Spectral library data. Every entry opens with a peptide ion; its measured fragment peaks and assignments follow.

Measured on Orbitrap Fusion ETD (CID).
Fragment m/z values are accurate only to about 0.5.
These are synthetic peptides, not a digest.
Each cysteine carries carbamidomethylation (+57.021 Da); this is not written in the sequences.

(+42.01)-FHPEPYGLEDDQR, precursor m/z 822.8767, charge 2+
m/z=303.21, I=29 <y2>; m/z=327.16, I=29 <b2>; m/z=385.26, I=9; m/z=417.24, I=15; m/z=418.25, I=10 <y3>; m/z=446.18, I=48; m/z=447.17, I=42; m/z=448.21, I=10
m/z=456.23, I=25; m/z=504.28, I=9; m/z=516.33, I=15; m/z=533.26, I=9 <y4>; m/z=553.29, I=15 <b4>; m/z=555.35, I=24; m/z=560.38, I=11; m/z=562.33, I=11
m/z=635.36, I=9; m/z=637.45, I=19; m/z=645.32, I=10 <y5-NH3>; m/z=646.37, I=9; m/z=659.57, I=23; m/z=660.35, I=22; m/z=676.34, I=9; m/z=691.51, I=27
m/z=702.08, I=11; m/z=709.48, I=9; m/z=715.27, I=12; m/z=719.54, I=19; m/z=728.50, I=21 <y12++>; m/z=733.37, I=28; m/z=737.38, I=14; m/z=754.32, I=11
m/z=758.52, I=9; m/z=759.47, I=16; m/z=760.42, I=9; m/z=762.41, I=10; m/z=778.46, I=19; m/z=779.58, I=22; m/z=780.58, I=14; m/z=782.45, I=10
m/z=786.41, I=14; m/z=787.32, I=10; m/z=790.54, I=46; m/z=791.47, I=12; m/z=792.52, I=15; m/z=794.49, I=14; m/z=795.51, I=9; m/z=800.55, I=24
m/z=801.47, I=15; m/z=804.49, I=100; m/z=805.38, I=51; m/z=810.66, I=10; m/z=813.61, I=90 <precursor-H2O++>; m/z=814.44, I=23; m/z=1092.53, I=40 <y9>; m/z=1093.52, I=15 <y9 isotope>
m/z=1209.51, I=12 <b10-H2O>; m/z=1221.48, I=9 <y10>; m/z=1318.58, I=99 <y11>; m/z=1319.54, I=32 <y11 isotope>; m/z=1342.54, I=40 <b11>; m/z=1343.65, I=15 <b11 isotope>; m/z=1469.73, I=17; m/z=1470.73, I=12
Chance of being right: 0.85